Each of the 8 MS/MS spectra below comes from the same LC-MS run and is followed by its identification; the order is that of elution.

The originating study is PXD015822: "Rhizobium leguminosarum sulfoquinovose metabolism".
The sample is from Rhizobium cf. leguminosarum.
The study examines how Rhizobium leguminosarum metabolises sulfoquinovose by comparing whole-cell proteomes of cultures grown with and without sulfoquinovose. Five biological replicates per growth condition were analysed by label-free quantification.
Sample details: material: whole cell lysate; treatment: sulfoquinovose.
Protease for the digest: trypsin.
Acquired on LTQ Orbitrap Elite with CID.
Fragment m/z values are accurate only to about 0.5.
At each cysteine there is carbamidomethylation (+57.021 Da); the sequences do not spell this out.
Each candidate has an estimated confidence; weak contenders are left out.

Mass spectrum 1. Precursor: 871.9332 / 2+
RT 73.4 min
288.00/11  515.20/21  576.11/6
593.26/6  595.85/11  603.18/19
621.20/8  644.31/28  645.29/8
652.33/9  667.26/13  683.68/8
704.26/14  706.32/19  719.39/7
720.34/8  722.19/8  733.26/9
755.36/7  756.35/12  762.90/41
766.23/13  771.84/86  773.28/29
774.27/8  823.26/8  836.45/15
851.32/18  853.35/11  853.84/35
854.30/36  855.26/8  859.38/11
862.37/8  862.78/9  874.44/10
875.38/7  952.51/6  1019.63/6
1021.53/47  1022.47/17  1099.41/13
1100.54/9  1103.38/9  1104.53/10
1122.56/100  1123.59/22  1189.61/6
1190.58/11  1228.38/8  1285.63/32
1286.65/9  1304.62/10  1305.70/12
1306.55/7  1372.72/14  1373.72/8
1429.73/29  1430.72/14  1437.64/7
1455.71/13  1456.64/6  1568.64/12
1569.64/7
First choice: AEIGSYTFTEENIIR (prob. 0.99)
Mods: none | Chemical formula: C77H119N19O27 | Theoretical neutral mass: 1741.8523 Da | Bonds covered: 13 of 14 | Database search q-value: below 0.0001
Assigned peaks:
288.00/11 [y2]  515.20/21 [y4]  576.11/6 [none]
593.26/6 [a6]  595.85/11 [none]  603.18/19 [b6-H2O]
621.20/8 [b6]  644.31/28 [y5]  645.29/8 [y5 iso1]
652.33/9 [none]  667.26/13 [none]  683.68/8 [none]
704.26/14 [b7-H2O]  706.32/19 [none]  719.39/7 [none]
720.34/8 [none]  722.19/8 [b7]  733.26/9 [none]
755.36/7 [y6-H2O]  756.35/12 [y6-NH3]  762.90/41 [y13-H2O++]
766.23/13 [none]  771.84/86 [y13++]  773.28/29 [y6]
774.27/8 [y6 iso1]  823.26/8 [none]  836.45/15 [y14++]
851.32/18 [b8-H2O]  853.35/11 [none]  853.84/35 [none]
854.30/36 [none]  855.26/8 [none]  859.38/11 [none]
862.37/8 [none]  862.78/9 [precursor-H2O++]  874.44/10 [y7]
875.38/7 [y7 iso1]  952.51/6 [b9-H2O]  1019.63/6 [none]
1021.53/47 [y8]  1022.47/17 [y8 iso1]  1099.41/13 [b10]
1100.54/9 [b10 iso1]  1103.38/9 [none]  1104.53/10 [y9-H2O]
1122.56/100 [y9]  1123.59/22 [y9 iso1]  1189.61/6 [none]
1190.58/11 [none]  1228.38/8 [b11]  1285.63/32 [y10]
1286.65/9 [y10 iso1]  1304.62/10 [none]  1305.70/12 [none]
1306.55/7 [none]  1372.72/14 [y11]  1373.72/8 [y11 iso1]
1429.73/29 [y12]  1430.72/14 [y12 iso1]  1437.64/7 [b13-H2O]
1455.71/13 [b13]  1456.64/6 [b13 iso1]  1568.64/12 [b14]
1569.64/7 [b14 iso1]

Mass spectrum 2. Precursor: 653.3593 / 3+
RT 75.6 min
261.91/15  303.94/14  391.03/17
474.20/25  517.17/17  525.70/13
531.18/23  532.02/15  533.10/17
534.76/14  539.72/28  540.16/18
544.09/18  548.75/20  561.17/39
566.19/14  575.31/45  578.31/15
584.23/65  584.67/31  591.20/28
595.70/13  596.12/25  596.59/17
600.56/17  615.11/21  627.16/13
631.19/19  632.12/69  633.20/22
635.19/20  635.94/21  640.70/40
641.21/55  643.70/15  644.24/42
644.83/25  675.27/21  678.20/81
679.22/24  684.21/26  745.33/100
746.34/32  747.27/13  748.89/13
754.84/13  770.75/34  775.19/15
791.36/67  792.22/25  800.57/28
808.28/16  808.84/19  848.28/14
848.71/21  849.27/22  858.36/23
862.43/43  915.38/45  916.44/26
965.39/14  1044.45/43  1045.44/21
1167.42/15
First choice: VGILHSLSGTMAISETTLK (prob. 0.90)
Mods: none | Chemical formula: C85H148N22O28S | Theoretical neutral mass: 1957.0554 Da | Bonds covered: 6 of 18 | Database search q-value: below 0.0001
Assigned peaks:
261.91/15 [none]  303.94/14 [none]  391.03/17 [none]
474.20/25 [b10-H2O++]  517.17/17 [none]  525.70/13 [none]
531.18/23 [none]  532.02/15 [none]  533.10/17 [none]
534.76/14 [none]  539.72/28 [none]  540.16/18 [none]
544.09/18 [none]  548.75/20 [b11++]  561.17/39 [none]
566.19/14 [none]  575.31/45 [b12-H2O++]  578.31/15 [none]
584.23/65 [b12++]  584.67/31 [none]  591.20/28 [y5]
595.70/13 [none]  596.12/25 [none]  596.59/17 [none]
600.56/17 [none]  615.11/21 [none]  627.16/13 [none]
631.19/19 [none]  632.12/69 [none]  633.20/22 [none]
635.19/20 [none]  635.94/21 [none]  640.70/40 [none]
641.21/55 [b13++]  643.70/15 [none]  644.24/42 [none]
644.83/25 [none]  675.27/21 [none]  678.20/81 [y6]
679.22/24 [y6 iso1]  684.21/26 [b14++]  745.33/100 [none]
746.34/32 [none]  747.27/13 [none]  748.89/13 [b15++]
754.84/13 [none]  770.75/34 [none]  775.19/15 [none]
791.36/67 [y7]  792.22/25 [y7 iso1]  800.57/28 [none]
808.28/16 [none]  808.84/19 [none]  848.28/14 [none]
848.71/21 [none]  849.27/22 [none]  858.36/23 [none]
862.43/43 [y8]  915.38/45 [none]  916.44/26 [none]
965.39/14 [b10]  1044.45/43 [none]  1045.44/21 [none]
1167.42/15 [b12]

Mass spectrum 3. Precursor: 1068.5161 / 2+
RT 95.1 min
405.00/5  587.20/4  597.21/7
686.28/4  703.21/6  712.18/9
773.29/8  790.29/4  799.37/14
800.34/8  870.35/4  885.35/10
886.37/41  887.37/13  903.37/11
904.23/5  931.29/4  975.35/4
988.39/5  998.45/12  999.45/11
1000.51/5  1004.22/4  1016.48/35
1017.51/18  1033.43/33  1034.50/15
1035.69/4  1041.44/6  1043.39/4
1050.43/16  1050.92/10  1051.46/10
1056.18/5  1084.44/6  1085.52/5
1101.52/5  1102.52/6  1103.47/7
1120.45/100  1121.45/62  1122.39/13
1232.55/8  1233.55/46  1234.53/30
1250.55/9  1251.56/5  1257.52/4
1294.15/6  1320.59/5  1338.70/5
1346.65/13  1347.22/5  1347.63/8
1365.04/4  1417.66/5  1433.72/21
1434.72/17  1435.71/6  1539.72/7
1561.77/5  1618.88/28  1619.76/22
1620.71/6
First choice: AGFEIGQSLISFSSDSTYAR (prob. 0.99)
Mods: none | Chemical formula: C94H142N24O33 | Theoretical neutral mass: 2135.0171 Da | Bonds covered: 11 of 19 | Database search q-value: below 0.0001
Assigned peaks:
405.00/5 [none]  587.20/4 [none]  597.21/7 [y5]
686.28/4 [b7-NH3]  703.21/6 [b7]  712.18/9 [y6]
773.29/8 [b8-NH3]  790.29/4 [b8]  799.37/14 [y7]
800.34/8 [y7 iso1]  870.35/4 [none]  885.35/10 [b9-H2O]
886.37/41 [y8]  887.37/13 [y8 iso1]  903.37/11 [b9]
904.23/5 [b9 iso1]  931.29/4 [none]  975.35/4 [none]
988.39/5 [none]  998.45/12 [b10-H2O]  999.45/11 [none]
1000.51/5 [none]  1004.22/4 [none]  1016.48/35 [b10]
1017.51/18 [b10 iso1]  1033.43/33 [y9]  1034.50/15 [y9 iso1]
1035.69/4 [none]  1041.44/6 [none]  1043.39/4 [none]
1050.43/16 [none]  1050.92/10 [none]  1051.46/10 [none]
1056.18/5 [none]  1084.44/6 [none]  1085.52/5 [none]
1101.52/5 [none]  1102.52/6 [y10-H2O]  1103.47/7 [none]
1120.45/100 [y10]  1121.45/62 [y10 iso1]  1122.39/13 [none]
1232.55/8 [b12-H2O]  1233.55/46 [y11]  1234.53/30 [y11 iso1]
1250.55/9 [b12]  1251.56/5 [b12 iso1]  1257.52/4 [none]
1294.15/6 [none]  1320.59/5 [b13-NH3]  1338.70/5 [none]
1346.65/13 [y12]  1347.22/5 [none]  1347.63/8 [none]
1365.04/4 [none]  1417.66/5 [none]  1433.72/21 [y13]
1434.72/17 [y13 iso1]  1435.71/6 [none]  1539.72/7 [b15]
1561.77/5 [y14]  1618.88/28 [y15]  1619.76/22 [y15 iso1]
1620.71/6 [none]

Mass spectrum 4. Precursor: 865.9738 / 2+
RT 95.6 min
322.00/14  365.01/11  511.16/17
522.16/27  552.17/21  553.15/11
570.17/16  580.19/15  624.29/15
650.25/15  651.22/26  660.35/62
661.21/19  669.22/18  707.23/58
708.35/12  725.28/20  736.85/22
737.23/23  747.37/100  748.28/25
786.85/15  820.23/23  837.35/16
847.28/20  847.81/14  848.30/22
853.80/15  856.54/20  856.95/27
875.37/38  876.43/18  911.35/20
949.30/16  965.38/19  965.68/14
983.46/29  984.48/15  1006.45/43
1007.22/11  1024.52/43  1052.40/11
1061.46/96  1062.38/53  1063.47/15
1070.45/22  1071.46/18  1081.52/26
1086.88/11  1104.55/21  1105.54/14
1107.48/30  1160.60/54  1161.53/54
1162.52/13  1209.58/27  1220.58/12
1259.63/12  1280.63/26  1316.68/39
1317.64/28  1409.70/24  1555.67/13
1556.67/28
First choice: ALLAAALTGELGQAEFR (prob. 0.99)
Mods: none | Chemical formula: C77H127N21O24 | Theoretical neutral mass: 1729.9363 Da | Bonds covered: 11 of 16 | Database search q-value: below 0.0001
Assigned peaks:
322.00/14 [y2]  365.01/11 [none]  511.16/17 [b6]
522.16/27 [y4]  552.17/21 [none]  553.15/11 [none]
570.17/16 [none]  580.19/15 [none]  624.29/15 [b7]
650.25/15 [y5]  651.22/26 [none]  660.35/62 [none]
661.21/19 [none]  669.22/18 [none]  707.23/58 [y6]
708.35/12 [y6 iso1]  725.28/20 [b8]  736.85/22 [none]
737.23/23 [none]  747.37/100 [none]  748.28/25 [none]
786.85/15 [none]  820.23/23 [y7]  837.35/16 [none]
847.28/20 [none]  847.81/14 [none]  848.30/22 [none]
853.80/15 [none]  856.54/20 [none]  856.95/27 [precursor-H2O++]
875.37/38 [none]  876.43/18 [none]  911.35/20 [b10]
949.30/16 [y8]  965.38/19 [none]  965.68/14 [none]
983.46/29 [none]  984.48/15 [none]  1006.45/43 [y9]
1007.22/11 [none]  1024.52/43 [b11]  1052.40/11 [none]
1061.46/96 [none]  1062.38/53 [none]  1063.47/15 [none]
1070.45/22 [none]  1071.46/18 [none]  1081.52/26 [b12]
1086.88/11 [none]  1104.55/21 [none]  1105.54/14 [none]
1107.48/30 [y10]  1160.60/54 [none]  1161.53/54 [none]
1162.52/13 [none]  1209.58/27 [b13]  1220.58/12 [y11]
1259.63/12 [none]  1280.63/26 [b14]  1316.68/39 [none]
1317.64/28 [none]  1409.70/24 [b15]  1555.67/13 [none]
1556.67/28 [b16]

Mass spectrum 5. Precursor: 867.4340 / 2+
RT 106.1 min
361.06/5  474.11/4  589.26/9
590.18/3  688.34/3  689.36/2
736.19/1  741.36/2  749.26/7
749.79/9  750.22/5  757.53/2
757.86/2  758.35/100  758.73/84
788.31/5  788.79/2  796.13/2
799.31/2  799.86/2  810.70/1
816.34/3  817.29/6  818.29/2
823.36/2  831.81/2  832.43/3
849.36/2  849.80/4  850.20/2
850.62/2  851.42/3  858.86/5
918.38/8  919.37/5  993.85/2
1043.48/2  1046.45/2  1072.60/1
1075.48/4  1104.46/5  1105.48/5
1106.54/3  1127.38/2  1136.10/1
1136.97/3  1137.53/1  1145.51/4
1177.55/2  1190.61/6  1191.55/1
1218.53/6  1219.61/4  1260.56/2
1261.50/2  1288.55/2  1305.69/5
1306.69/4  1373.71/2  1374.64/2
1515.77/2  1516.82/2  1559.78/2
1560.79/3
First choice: AFPLSNWTEVDIWR (prob. 0.99)
Mods: none | Chemical formula: C82H116N20O22 | Theoretical neutral mass: 1732.8573 Da | Bonds covered: 10 of 13 | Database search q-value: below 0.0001
Assigned peaks:
361.06/5 [y2]  474.11/4 [y3]  589.26/9 [y4]
590.18/3 [y4 iso1]  688.34/3 [y5]  689.36/2 [none]
736.19/1 [none]  741.36/2 [none]  749.26/7 [none]
749.79/9 [y12-H2O++ or y12-NH3++]  750.22/5 [none]  757.53/2 [none]
757.86/2 [none]  758.35/100 [y12++]  758.73/84 [none]
788.31/5 [a7]  788.79/2 [none]  796.13/2 [none]
799.31/2 [none]  799.86/2 [none]  810.70/1 [none]
816.34/3 [b7]  817.29/6 [y6]  818.29/2 [y6 iso1]
823.36/2 [none]  831.81/2 [none]  832.43/3 [none]
849.36/2 [none]  849.80/4 [none]  850.20/2 [none]
850.62/2 [none]  851.42/3 [none]  858.86/5 [none]
918.38/8 [y7]  919.37/5 [y7 iso1]  993.85/2 [none]
1043.48/2 [none]  1046.45/2 [b9]  1072.60/1 [none]
1075.48/4 [none]  1104.46/5 [y8]  1105.48/5 [y8 iso1]
1106.54/3 [none]  1127.38/2 [none]  1136.10/1 [none]
1136.97/3 [none]  1137.53/1 [none]  1145.51/4 [b10]
1177.55/2 [none]  1190.61/6 [none]  1191.55/1 [none]
1218.53/6 [y9]  1219.61/4 [y9 iso1]  1260.56/2 [b11]
1261.50/2 [b11 iso1]  1288.55/2 [none]  1305.69/5 [y10]
1306.69/4 [y10 iso1]  1373.71/2 [b12]  1374.64/2 [b12 iso1]
1515.77/2 [y12]  1516.82/2 [y12 iso1]  1559.78/2 [none]
1560.79/3 [none]

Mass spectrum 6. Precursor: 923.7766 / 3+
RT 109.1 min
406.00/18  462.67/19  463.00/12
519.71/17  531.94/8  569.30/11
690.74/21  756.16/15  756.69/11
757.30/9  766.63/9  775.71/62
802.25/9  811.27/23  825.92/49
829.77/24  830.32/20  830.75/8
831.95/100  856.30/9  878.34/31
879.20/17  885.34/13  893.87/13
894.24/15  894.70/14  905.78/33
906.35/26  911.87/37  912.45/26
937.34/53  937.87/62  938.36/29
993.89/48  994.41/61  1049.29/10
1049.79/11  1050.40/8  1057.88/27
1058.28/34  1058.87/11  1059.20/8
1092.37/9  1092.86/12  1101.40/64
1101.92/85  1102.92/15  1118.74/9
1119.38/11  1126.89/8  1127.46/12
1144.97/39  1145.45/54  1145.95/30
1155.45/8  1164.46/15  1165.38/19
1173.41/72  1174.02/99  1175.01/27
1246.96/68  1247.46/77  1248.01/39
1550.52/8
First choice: EFFGSSQLSQFMDQVNPLSEITHK (prob. 0.99)
Mods: none | Chemical formula: C123H185N31O40S | Theoretical neutral mass: 2768.3116 Da | Bonds covered: 14 of 23 | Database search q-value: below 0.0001
Assigned peaks:
406.00/18 [none]  462.67/19 [y8++]  463.00/12 [none]
519.71/17 [y9++]  531.94/8 [none]  569.30/11 [y10++]
690.74/21 [y12++]  756.16/15 [none]  756.69/11 [y13++]
757.30/9 [none]  766.63/9 [none]  775.71/62 [none]
802.25/9 [none]  811.27/23 [none]  825.92/49 [none]
829.77/24 [y14++]  830.32/20 [none]  830.75/8 [none]
831.95/100 [y22+++]  856.30/9 [none]  878.34/31 [b8-H2O]
879.20/17 [b8-H2O iso1]  885.34/13 [none]  893.87/13 [none]
894.24/15 [y15++]  894.70/14 [none]  905.78/33 [none]
906.35/26 [none]  911.87/37 [none]  912.45/26 [none]
937.34/53 [none]  937.87/62 [y16++]  938.36/29 [none]
993.89/48 [none]  994.41/61 [y17++]  1049.29/10 [none]
1049.79/11 [none]  1050.40/8 [none]  1057.88/27 [none]
1058.28/34 [y18++]  1058.87/11 [none]  1059.20/8 [none]
1092.37/9 [none]  1092.86/12 [none]  1101.40/64 [none]
1101.92/85 [y19++]  1102.92/15 [none]  1118.74/9 [none]
1119.38/11 [none]  1126.89/8 [none]  1127.46/12 [none]
1144.97/39 [none]  1145.45/54 [y20++]  1145.95/30 [none]
1155.45/8 [none]  1164.46/15 [none]  1165.38/19 [none]
1173.41/72 [none]  1174.02/99 [y21++]  1175.01/27 [none]
1246.96/68 [none]  1247.46/77 [y22++]  1248.01/39 [none]
1550.52/8 [none]

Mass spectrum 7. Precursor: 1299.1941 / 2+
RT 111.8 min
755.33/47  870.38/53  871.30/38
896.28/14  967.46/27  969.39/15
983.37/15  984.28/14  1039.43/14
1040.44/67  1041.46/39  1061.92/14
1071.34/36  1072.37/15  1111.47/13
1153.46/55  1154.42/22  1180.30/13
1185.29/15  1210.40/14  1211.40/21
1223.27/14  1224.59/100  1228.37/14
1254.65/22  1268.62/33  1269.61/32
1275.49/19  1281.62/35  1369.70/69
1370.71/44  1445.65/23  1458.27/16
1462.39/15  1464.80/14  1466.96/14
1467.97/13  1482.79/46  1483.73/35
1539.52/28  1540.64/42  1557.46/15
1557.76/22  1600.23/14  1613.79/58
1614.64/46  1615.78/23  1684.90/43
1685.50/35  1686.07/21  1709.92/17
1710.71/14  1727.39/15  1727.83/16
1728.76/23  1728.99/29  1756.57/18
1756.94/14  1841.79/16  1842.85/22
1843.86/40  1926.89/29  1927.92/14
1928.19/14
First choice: AGGTTVALGNAAMLTDLGIDPAVLVEK (prob. 0.90)
Mods: none | Chemical formula: C113H193N29O38S | Theoretical neutral mass: 2596.3782 Da | Bonds covered: 11 of 26 | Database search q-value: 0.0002
Assigned peaks:
755.33/47 [y7]  870.38/53 [y8]  871.30/38 [y8 iso1]
896.28/14 [b11-NH3]  967.46/27 [b12-NH3]  969.39/15 [none]
983.37/15 [y9]  984.28/14 [none]  1039.43/14 [none]
1040.44/67 [y10]  1041.46/39 [y10 iso1]  1061.92/14 [none]
1071.34/36 [none]  1072.37/15 [none]  1111.47/13 [none]
1153.46/55 [y11]  1154.42/22 [y11 iso1]  1180.30/13 [none]
1185.29/15 [none]  1210.40/14 [none]  1211.40/21 [none]
1223.27/14 [none]  1224.59/100 [none]  1228.37/14 [none]
1254.65/22 [none]  1268.62/33 [y12]  1269.61/32 [y12 iso1]
1275.49/19 [none]  1281.62/35 [none]  1369.70/69 [y13]
1370.71/44 [y13 iso1]  1445.65/23 [none]  1458.27/16 [none]
1462.39/15 [none]  1464.80/14 [none]  1466.96/14 [none]
1467.97/13 [none]  1482.79/46 [y14]  1483.73/35 [y14 iso1]
1539.52/28 [none]  1540.64/42 [b17-NH3]  1557.46/15 [none]
1557.76/22 [b17]  1600.23/14 [none]  1613.79/58 [y15]
1614.64/46 [none]  1615.78/23 [none]  1684.90/43 [y16]
1685.50/35 [none]  1686.07/21 [none]  1709.92/17 [none]
1710.71/14 [none]  1727.39/15 [none]  1727.83/16 [b19]
1728.76/23 [none]  1728.99/29 [none]  1756.57/18 [none]
1756.94/14 [none]  1841.79/16 [none]  1842.85/22 [b20]
1843.86/40 [none]  1926.89/29 [y19]  1927.92/14 [y19 iso1]
1928.19/14 [none]

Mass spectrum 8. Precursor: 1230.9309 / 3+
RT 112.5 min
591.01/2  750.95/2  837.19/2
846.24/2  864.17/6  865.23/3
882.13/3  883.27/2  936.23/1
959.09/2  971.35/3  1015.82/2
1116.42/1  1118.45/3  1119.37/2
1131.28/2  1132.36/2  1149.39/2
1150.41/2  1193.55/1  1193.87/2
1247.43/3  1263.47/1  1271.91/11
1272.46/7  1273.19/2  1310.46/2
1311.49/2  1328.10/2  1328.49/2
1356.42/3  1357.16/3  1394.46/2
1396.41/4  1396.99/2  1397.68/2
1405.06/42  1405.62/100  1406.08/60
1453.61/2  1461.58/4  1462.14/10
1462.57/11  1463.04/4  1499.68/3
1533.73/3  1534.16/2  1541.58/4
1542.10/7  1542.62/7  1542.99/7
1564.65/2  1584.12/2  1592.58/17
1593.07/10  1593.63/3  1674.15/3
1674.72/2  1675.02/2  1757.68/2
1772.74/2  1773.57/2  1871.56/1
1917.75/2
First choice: AGTDYTCLPGLGVNEIISTGGDAFYFPLLKDEEK (prob. 0.90)
Mods: only the fixed ones | Chemical formula: C166H252N38O55S | Theoretical neutral mass: 3689.7811 Da | Bonds covered: 10 of 33 | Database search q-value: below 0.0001
Assigned peaks:
591.01/2 [none]  750.95/2 [none]  837.19/2 [none]
846.24/2 [none]  864.17/6 [b8-H2O]  865.23/3 [b8-H2O iso1]
882.13/3 [b8]  883.27/2 [b8 iso1]  936.23/1 [none]
959.09/2 [none]  971.35/3 [y8]  1015.82/2 [none]
1116.42/1 [none]  1118.45/3 [y9]  1119.37/2 [y9 iso1]
1131.28/2 [none]  1132.36/2 [none]  1149.39/2 [none]
1150.41/2 [none]  1193.55/1 [none]  1193.87/2 [none]
1247.43/3 [none]  1263.47/1 [none]  1271.91/11 [y23++]
1272.46/7 [none]  1273.19/2 [none]  1310.46/2 [none]
1311.49/2 [none]  1328.10/2 [none]  1328.49/2 [none]
1356.42/3 [y25++]  1357.16/3 [none]  1394.46/2 [none]
1396.41/4 [none]  1396.99/2 [none]  1397.68/2 [none]
1405.06/42 [none]  1405.62/100 [y26++]  1406.08/60 [none]
1453.61/2 [none]  1461.58/4 [none]  1462.14/10 [y27++]
1462.57/11 [none]  1463.04/4 [none]  1499.68/3 [y12]
1533.73/3 [none]  1534.16/2 [none]  1541.58/4 [none]
1542.10/7 [y28++]  1542.62/7 [none]  1542.99/7 [none]
1564.65/2 [none]  1584.12/2 [none]  1592.58/17 [y29++]
1593.07/10 [none]  1593.63/3 [none]  1674.15/3 [y30++]
1674.72/2 [none]  1675.02/2 [none]  1757.68/2 [none]
1772.74/2 [none]  1773.57/2 [none]  1871.56/1 [none]
1917.75/2 [none]